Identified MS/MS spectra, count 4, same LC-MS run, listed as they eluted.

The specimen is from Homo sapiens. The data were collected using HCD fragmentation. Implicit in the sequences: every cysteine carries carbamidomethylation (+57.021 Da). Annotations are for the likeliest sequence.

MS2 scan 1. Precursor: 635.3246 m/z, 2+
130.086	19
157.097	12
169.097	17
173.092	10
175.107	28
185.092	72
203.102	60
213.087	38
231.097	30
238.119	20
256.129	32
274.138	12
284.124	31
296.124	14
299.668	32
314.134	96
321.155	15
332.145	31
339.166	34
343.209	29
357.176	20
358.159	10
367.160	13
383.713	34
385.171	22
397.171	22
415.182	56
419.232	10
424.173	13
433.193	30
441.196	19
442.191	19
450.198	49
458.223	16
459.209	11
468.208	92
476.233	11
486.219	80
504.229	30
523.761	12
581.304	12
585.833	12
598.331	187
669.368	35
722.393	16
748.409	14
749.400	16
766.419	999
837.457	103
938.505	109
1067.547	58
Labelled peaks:
m/z 169.097: AP internal
m/z 173.092: TA internal
m/z 175.107: a2
m/z 185.092: b2-H2O
m/z 203.102: b2
m/z 213.087: TE-H2O internal
m/z 231.097: TE internal
m/z 238.119: PGT-H2O internal
m/z 256.129: PGT internal
m/z 299.668: y6^2
m/z 314.134: b3-H2O
m/z 332.145: b3
m/z 343.209: y3
m/z 383.713: y8^2
m/z 415.182: b4-H2O
m/z 419.232: y9^2
m/z 433.193: b4
m/z 476.233: a5
m/z 486.219: b5-H2O
m/z 504.229: b5
m/z 581.304: y6-NH3
m/z 598.331: y6
m/z 669.368: y7
m/z 748.409: y8-H2O
m/z 749.400: y8-NH3
m/z 766.419: y8
m/z 837.457: y9
m/z 938.505: y10
m/z 1067.547: y11
Candidates, best first:
1) TTETAPAPGTPAR | 0.99
Mods: none

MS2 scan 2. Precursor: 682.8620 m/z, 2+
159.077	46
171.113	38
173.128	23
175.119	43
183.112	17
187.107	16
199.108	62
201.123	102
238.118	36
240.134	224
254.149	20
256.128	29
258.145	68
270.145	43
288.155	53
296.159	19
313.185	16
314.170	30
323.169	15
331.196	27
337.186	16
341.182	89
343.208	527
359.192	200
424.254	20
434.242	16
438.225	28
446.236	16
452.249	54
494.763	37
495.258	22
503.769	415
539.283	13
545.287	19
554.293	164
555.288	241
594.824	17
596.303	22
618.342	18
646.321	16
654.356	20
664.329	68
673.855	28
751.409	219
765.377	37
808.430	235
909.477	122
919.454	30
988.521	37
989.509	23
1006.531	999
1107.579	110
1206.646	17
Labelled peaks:
m/z 159.077: b2
m/z 171.113: TP-CO internal
m/z 173.128: VT-CO internal
m/z 175.119: y1
m/z 183.112: VT-H2O internal
m/z 187.107: SV internal
m/z 199.108: TP internal
m/z 201.123: VT internal
m/z 238.118: PTG-H2O internal
m/z 240.134: b3-H2O
m/z 254.149: GPV internal
m/z 256.128: PTG internal
m/z 258.145: b3
m/z 270.145: SVT-H2O internal
m/z 288.155: SVT internal
m/z 331.196: a4
m/z 341.182: b4-H2O
m/z 343.208: y3
m/z 359.192: b4
m/z 446.236: y9-H2O^2
m/z 452.249: PTGPV internal
m/z 494.763: y10-H2O^2
m/z 495.258: y10-NH3^2
m/z 503.769: y10^2
m/z 539.283: b6-H2O
m/z 545.287: y11-H2O^2
m/z 554.293: y11^2
m/z 555.288: y5
m/z 594.824: y12-H2O^2
m/z 596.303: b7-H2O
m/z 654.356: y6
m/z 673.855: parent-H2O^2
m/z 751.409: y7
m/z 808.430: y8
m/z 909.477: y9
m/z 988.521: y10-H2O
m/z 989.509: y10-NH3
m/z 1006.531: y10
m/z 1107.579: y11
m/z 1206.646: y12
Candidates, best first:
1) ASVTPTGPVPDPAR | 0.99
Mods: none

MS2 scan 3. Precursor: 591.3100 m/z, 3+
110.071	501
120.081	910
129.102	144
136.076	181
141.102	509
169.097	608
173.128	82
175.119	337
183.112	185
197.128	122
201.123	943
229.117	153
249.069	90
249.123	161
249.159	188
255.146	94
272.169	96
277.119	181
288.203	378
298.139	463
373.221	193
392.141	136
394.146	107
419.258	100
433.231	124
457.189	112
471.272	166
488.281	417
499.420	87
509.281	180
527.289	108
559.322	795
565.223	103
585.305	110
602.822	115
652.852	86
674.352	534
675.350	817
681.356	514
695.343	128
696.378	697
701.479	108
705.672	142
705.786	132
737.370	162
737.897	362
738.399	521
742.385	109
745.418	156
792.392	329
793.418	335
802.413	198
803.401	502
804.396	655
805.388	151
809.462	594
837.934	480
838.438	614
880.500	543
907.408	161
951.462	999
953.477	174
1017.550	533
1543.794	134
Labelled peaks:
m/z 110.071: immonium H
m/z 141.102: a2
m/z 169.097: b2
m/z 173.128: VT-CO internal
m/z 175.119: y1
m/z 183.112: VT-H2O internal
m/z 201.123: VT internal
m/z 255.146: y2-NH3
m/z 272.169: y2
m/z 298.139: b3
m/z 373.221: y3
m/z 509.281: y9^2
m/z 559.322: y5
m/z 585.305: parent-H2O^3
m/z 652.852: y11^2
m/z 681.356: y12^2
m/z 696.378: y6
m/z 737.370: b7-H2O
m/z 737.897: y13^2
m/z 738.399: y13^2 13C
m/z 793.418: y14-H2O^2
m/z 802.413: y14^2
m/z 809.462: y7
m/z 837.934: y15^2
m/z 838.438: y15^2 13C
m/z 880.500: y8
m/z 1017.550: y9
Candidates, best first:
1) PAELGTWHALHSVTPR | 0.99
Mods: none

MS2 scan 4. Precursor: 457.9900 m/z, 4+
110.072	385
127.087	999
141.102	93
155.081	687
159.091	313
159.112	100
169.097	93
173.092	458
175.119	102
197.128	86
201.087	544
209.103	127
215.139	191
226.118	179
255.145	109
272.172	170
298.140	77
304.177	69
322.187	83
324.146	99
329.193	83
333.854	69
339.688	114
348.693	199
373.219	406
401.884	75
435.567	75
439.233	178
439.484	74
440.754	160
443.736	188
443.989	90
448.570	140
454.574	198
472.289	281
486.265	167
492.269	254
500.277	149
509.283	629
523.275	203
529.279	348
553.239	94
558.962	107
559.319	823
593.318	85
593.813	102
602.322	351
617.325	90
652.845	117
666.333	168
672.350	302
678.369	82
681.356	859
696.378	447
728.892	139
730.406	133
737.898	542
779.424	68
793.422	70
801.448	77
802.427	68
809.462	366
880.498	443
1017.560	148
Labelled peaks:
m/z 110.072: immonium H
m/z 127.087: a2
m/z 141.102: PA-CO internal
m/z 155.081: b2
m/z 159.091: immonium W
m/z 169.097: PA internal
m/z 173.092: AE-CO internal
m/z 175.119: y1
m/z 201.087: AE internal
m/z 209.103: HA internal
m/z 226.118: b3
m/z 255.145: y2-NH3
m/z 272.172: y2
m/z 298.140: PAE internal
m/z 322.187: HAL internal
m/z 324.146: WH internal
m/z 339.688: y6-H2O^2
m/z 348.693: y6^2
m/z 373.219: y3
m/z 401.884: y10^3
m/z 435.567: y11^3
m/z 440.754: y8^2
m/z 443.736: y16^4
m/z 443.989: y16^4 13C
m/z 454.574: y12^3
m/z 472.289: y4
m/z 492.269: y13^3
m/z 500.277: y9-H2O^2
m/z 509.283: y9^2
m/z 558.962: y15^3
m/z 559.319: y5
m/z 593.318: y10-H2O^2
m/z 593.813: y10-NH3^2
m/z 602.322: y10^2
m/z 652.845: y11^2
m/z 672.350: y12-H2O^2
m/z 678.369: y6-H2O
m/z 681.356: y12^2
m/z 696.378: y6
m/z 728.892: y13-H2O^2
m/z 737.898: y13^2
m/z 793.422: y14-H2O^2
m/z 802.427: y14^2
m/z 809.462: y7
m/z 880.498: y8
m/z 1017.560: y9
Candidates, best first:
1) GPAELGTWHALHSVTPR | 0.99
Mods: none